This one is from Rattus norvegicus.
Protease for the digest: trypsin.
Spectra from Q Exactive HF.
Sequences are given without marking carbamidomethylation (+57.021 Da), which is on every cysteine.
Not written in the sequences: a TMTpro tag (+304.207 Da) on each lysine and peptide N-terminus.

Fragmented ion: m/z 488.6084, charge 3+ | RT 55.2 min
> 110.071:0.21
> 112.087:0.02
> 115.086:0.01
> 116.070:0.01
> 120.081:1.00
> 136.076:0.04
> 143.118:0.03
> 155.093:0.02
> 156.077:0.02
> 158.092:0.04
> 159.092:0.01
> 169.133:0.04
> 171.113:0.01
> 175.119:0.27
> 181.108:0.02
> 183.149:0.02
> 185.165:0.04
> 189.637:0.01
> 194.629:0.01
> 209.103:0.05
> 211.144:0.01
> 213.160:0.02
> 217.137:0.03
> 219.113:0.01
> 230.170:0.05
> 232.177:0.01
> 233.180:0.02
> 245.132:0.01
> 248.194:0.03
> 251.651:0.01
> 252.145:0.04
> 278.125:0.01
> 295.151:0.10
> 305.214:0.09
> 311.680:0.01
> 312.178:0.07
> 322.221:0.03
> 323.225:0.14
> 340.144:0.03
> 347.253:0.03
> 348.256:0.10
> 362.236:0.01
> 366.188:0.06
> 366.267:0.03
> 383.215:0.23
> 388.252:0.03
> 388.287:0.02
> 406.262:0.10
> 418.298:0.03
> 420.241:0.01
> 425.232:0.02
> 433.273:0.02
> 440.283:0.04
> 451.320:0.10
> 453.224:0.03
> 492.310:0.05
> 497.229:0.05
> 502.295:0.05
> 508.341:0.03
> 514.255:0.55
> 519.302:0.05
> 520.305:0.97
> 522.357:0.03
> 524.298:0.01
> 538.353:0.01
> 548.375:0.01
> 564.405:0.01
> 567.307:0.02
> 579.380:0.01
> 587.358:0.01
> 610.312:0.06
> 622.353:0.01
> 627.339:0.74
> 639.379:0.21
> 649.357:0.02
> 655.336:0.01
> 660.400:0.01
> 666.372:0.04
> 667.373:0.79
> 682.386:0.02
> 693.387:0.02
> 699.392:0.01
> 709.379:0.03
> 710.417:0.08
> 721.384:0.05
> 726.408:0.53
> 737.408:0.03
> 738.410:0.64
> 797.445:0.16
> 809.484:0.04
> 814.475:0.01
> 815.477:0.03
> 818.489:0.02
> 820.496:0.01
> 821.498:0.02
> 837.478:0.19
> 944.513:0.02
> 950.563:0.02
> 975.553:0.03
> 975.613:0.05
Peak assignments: 175.12 [y1 +R], 312.18 [y2 +H], 383.22 [y3 +A], 514.26 [y4 +M], 627.34 [y5 +L], 726.41 [y6 +V], 797.45 [y7 +A], 944.51 [y8 +F], 406.26 [b1 +T], 520.31 [b2 +N], 667.37 [b3 +F], 738.41 [b4 +A], 837.48 [b5 +V], 950.56 [b6 +L], 158.09 [y1-NH3], 295.15 [y2-NH3], 366.19 [y3-NH3], 497.23 [y4-NH3], 610.31 [y5-NH3], 709.38 [y6-NH3], 502.30 [b2-H2O], 649.36 [b3-H2O], 721.38 [b4-NH3], 492.31 [a2], 639.38 [a3], 710.42 [a4], 809.48 [a5], 143.12 [internal-AV-CO], 171.11 [internal-AV], 181.11 [internal-AH-CO], 185.17 [internal-VL-CO], 209.10 [internal-AH], 213.16 [internal-VL], 217.14 [internal-LM-CO], 219.11 [internal-FA], 245.13 [internal-LM], 340.14 [internal-MAH], 110.07 [imm. H], 112.09 [imm. R-NH3], 120.08 [imm. F], 305.21 [whole tag]
Best hit: TNFAVLMAHR (99%)
PTMs: only the fixed ones
Elemental formula: C59[13C]7H107N17[15N]2O16S
Theoretical neutral mass: 1462.8039 Da
Explained intensity: 83%
Neutral mass: 1462.803 Da
Peptide ends: one end was not made by the enzyme